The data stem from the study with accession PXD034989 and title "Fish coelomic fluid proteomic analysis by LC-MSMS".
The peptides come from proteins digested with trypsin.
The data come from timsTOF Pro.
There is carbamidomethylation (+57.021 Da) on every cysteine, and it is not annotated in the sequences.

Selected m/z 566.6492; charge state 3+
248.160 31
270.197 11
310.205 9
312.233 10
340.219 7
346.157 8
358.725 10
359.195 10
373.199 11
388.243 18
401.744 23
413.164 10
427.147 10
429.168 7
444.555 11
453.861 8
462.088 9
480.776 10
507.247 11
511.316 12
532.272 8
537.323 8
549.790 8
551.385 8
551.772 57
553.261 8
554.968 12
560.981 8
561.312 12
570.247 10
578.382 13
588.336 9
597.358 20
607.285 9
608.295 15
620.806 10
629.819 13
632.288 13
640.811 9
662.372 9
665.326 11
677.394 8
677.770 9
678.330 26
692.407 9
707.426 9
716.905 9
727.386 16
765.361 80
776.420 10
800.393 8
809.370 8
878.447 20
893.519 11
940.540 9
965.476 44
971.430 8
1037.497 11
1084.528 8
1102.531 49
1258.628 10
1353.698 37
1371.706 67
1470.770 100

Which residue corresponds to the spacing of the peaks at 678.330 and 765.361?
The match is serine (S): gap 87.031, residue mass 87.032.

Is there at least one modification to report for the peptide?
Nope.

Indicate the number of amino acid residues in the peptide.
Number of residues: 16.

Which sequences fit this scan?
1. KVVLGVHSLSATEETK (0.99)

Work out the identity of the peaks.
1470.770 -> y14; 765.361 -> y7; 1371.706 -> y13; 551.772 -> y10 2+; 1102.531 -> y10; 965.476 -> y9; 1353.698 -> y13-H2O; 248.160 -> y2; 678.330 -> y6; 401.744 -> b8-H2O 2+; 878.447 -> y8; 727.386 -> y14-NH3 2+; 629.819 -> y12 2+; 561.312 -> precursor-NH3 3+ isotope; 776.420 -> b15 2+; 1258.628 -> y12; 359.195 -> y3-H2O; 620.806 -> y12-H2O 2+; 358.725 -> b7-NH3 2+; 588.336 -> b12-NH3 2+; 607.285 -> y5; 537.323 -> b11-H2O 2+; 1084.528 -> y10-H2O; 560.981 -> precursor-NH3 3+

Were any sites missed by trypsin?
The sequence shows 1: after K1.

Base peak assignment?
m/z 1470.770, ion y14, the last 14 residues (VLGVHSLSATEETK), charge 1+.